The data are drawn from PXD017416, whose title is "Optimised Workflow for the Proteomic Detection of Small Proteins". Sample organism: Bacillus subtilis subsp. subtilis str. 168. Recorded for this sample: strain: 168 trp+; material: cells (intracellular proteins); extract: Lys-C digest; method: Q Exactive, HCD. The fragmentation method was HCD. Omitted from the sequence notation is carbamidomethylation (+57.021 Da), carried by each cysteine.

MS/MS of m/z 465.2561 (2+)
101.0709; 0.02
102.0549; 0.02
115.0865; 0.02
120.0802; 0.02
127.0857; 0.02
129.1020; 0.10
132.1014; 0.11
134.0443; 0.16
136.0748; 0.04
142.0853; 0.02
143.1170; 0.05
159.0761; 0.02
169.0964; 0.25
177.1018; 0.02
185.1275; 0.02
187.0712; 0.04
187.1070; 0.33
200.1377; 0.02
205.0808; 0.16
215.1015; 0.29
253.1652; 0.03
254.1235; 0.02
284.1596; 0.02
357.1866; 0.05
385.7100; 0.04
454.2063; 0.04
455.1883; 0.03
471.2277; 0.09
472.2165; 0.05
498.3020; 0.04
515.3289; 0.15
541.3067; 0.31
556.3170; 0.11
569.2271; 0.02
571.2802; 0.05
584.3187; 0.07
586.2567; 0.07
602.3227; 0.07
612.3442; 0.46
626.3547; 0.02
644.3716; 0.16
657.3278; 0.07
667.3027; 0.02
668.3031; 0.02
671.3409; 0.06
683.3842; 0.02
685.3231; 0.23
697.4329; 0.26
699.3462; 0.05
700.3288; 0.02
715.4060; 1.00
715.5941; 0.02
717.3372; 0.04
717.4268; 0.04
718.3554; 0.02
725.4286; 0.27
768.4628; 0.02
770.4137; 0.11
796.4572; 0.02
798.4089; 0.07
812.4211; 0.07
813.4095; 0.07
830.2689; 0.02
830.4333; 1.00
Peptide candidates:
  VDAERNLL (very high, 99%)
Mods: none
Calculated mass: 928.4978 Da
Protein: Large ribosomal subunit protein uL3 (rplC, P42920)
Protein's organism: Bacillus subtilis
Precursor neutral mass: 928.498 Da
Cleavage: one end was not made by the enzyme
Ion assignments:
102.0549 E immonium
132.1014 y1
159.0761 DA-CO internal
187.0712 DA internal
187.1070 a2
215.1015 b2
357.1866 AER internal
471.2277 AERN internal
472.2165 DAER internal
498.3020 y4-NH3
515.3289 y4
571.2802 b5
626.3547 y5-H2O
644.3716 y5
657.3278 a6
668.3031 b6-NH3
685.3231 b6
715.4060 y6
770.4137 a7
798.4089 b7
812.4211 y7-H2O
813.4095 y7-NH3
830.4333 y7